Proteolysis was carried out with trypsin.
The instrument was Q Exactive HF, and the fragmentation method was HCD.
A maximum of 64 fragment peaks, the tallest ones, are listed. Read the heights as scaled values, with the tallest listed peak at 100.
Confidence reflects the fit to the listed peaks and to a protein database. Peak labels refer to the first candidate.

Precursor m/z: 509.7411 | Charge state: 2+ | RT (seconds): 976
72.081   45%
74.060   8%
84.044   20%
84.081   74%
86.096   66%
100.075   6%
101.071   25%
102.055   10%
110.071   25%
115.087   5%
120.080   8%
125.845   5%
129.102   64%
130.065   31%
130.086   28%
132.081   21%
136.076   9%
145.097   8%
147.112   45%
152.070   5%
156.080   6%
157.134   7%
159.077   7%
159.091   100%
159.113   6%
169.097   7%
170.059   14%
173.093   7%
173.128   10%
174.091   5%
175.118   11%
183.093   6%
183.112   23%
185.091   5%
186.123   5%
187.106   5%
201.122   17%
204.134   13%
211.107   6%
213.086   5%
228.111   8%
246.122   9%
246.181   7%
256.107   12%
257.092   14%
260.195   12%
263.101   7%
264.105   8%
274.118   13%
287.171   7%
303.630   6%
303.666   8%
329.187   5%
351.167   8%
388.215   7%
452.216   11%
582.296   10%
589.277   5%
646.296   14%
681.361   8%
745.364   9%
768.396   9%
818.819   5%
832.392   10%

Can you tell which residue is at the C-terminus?
It is lysine (K).

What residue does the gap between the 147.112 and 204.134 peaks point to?
The match is glycine (G): gap 57.022, residue mass 57.021.

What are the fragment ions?
- immonium V, 72.081
- immonium T, 74.060
- immonium K-NH3, 84.081
- immonium H, 110.071
- y_1-H2O, 129.102
- y_1-NH3, 130.086
- y_1, 147.112
- immonium W, 159.091
- y_2-H2O, 186.123
- y_2-NH3, 187.106
- y_2, 204.134
- a_2, 246.122
- b_2-H2O, 256.107
- b_2, 274.118
- y_3-CH4SO, 287.171
- y_3, 351.167
- y_4-CH4SO, 388.215
- y_4, 452.216
- y_6-CH4SO, 582.296
- y_5, 589.277
- y_6, 646.296
- y_7-CH4SO, 681.361
- y_7, 745.364
- y_8-CH4SO, 768.396
- y_8, 832.392

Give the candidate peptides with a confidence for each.
WSVGHTM[Oxidation]GK
Reliability: very high, 99%